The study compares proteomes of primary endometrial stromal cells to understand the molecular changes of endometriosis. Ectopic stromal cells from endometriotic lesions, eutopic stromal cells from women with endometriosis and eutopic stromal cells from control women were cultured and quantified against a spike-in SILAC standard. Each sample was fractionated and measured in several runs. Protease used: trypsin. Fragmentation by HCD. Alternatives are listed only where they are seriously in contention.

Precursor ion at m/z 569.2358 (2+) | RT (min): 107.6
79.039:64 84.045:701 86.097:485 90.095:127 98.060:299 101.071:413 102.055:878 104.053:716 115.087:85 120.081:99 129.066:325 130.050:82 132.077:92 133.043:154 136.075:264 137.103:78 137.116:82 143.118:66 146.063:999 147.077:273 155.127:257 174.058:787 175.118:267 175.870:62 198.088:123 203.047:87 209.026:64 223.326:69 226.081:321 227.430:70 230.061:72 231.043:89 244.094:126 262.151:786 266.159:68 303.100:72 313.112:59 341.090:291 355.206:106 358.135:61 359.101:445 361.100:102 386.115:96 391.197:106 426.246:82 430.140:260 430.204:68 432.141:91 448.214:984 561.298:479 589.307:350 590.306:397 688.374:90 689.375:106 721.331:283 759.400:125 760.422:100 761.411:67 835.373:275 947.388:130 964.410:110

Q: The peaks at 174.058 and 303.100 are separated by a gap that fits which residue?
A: The spacing comes out at 129.042. That corresponds to glutamate (E), residue mass 129.043.

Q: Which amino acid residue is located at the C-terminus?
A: Arginine (R)

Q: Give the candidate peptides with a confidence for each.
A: [Acetyl]-MENC[Carbamidomethyl]LGESR
P(correct): 99%
Other candidates: none

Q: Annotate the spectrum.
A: 84.045 -> E-18 immonium; 86.097 -> L/I immonium; 102.055 -> E immonium; 104.053 -> M immonium; 133.043 -> C(cam) immonium; 146.063 -> a1; 174.058 -> b1; 175.118 -> y1; 226.081 -> internal EN-18; 244.094 -> internal EN; 262.151 -> y2; 303.100 -> b2; 391.197 -> y3; 430.204 -> y4-18; 448.214 -> y4; 561.298 -> y5; 721.331 -> y6; 835.373 -> y7; 947.388 -> y8-17; 964.410 -> y8

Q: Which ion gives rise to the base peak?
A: Peak at m/z 146.063, assigned a1: the first residue (M), charge 1+, minus CO.

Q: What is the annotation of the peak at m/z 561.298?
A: m/z: 561.298 | Ion: y5 | Description: the last 5 residues (LGESR), charge 1+

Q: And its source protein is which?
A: LIM domain and actin-binding protein 1 (LIMA1, Q9UHB6), residues 161 to 169.